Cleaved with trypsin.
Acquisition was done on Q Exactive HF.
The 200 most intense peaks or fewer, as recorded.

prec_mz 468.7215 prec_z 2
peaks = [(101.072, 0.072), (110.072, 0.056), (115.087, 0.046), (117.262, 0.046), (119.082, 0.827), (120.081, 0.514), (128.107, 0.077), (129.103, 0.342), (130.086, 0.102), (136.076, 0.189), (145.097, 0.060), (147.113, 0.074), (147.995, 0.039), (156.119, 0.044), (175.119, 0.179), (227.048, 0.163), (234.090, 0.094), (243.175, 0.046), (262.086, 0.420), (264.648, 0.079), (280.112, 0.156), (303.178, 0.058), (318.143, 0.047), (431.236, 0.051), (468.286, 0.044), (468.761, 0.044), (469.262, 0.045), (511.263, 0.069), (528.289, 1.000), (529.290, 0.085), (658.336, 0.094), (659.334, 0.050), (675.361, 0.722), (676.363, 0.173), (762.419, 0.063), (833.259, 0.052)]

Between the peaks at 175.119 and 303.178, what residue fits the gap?
With a residue mass of 128.059, glutamine (Q) matches the gap of 128.059.

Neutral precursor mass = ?
Subtract 1.00728 from the m/z and multiply the result by 2: 935.428 Da.

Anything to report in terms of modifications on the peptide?
Yes, the peptide is modified: carbamidomethylation on C2.

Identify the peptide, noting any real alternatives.
TC(+57.02)FPQQR - 99%

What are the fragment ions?
  528.29 y4
  675.36 y5
  120.08 immonium F
  262.09 b2
  175.12 y1
  676.36 y5+i
  658.34 y5-NH3
  234.09 a2
  529.29 y4+i
  264.65 y4^2
  101.07 immonium Q
  511.26 y4-NH3
  303.18 y2
  431.24 y3
  659.33 y5-NH3+i

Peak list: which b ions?
b2.

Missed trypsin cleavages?
No, none.